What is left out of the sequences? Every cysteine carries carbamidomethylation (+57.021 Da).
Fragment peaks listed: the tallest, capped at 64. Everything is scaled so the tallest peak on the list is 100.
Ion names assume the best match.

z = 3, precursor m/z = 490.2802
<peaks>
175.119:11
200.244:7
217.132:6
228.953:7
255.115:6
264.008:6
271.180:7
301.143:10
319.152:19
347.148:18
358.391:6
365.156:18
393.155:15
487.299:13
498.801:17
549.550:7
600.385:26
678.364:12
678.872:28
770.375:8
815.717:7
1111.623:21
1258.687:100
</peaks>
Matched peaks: 175.119: y1+; 271.180: y4++; 498.801: y8++; 678.364: y11++; 1111.623: y9+; 1258.687: y10+
Best candidate: IPFDLLNDRPIR 0.99
Mods: none; Error: -0.7 ppm; Bonds covered: 6 of 11; Protein match: Mediator of RNA polymerase II transcription subunit 13 (let-19, Q93442); Residues: 2341-2352; Species: Caenorhabditis elegans; Order taken from the database: L5-D8, R9-I11

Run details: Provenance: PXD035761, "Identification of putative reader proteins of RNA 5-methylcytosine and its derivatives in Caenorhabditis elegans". Material from Caenorhabditis elegans was analysed. Sample conditions: material: whole worm lysate, RNA bait pulldown; time: gravid adult; medium: NGM plates with E. coli HB101. Proteins were cut into peptides with trypsin. Analysis was carried out on Q Exactive. Multiply charged fragments may be listed at their singly charged m/z, since the data were charge-deconvoluted.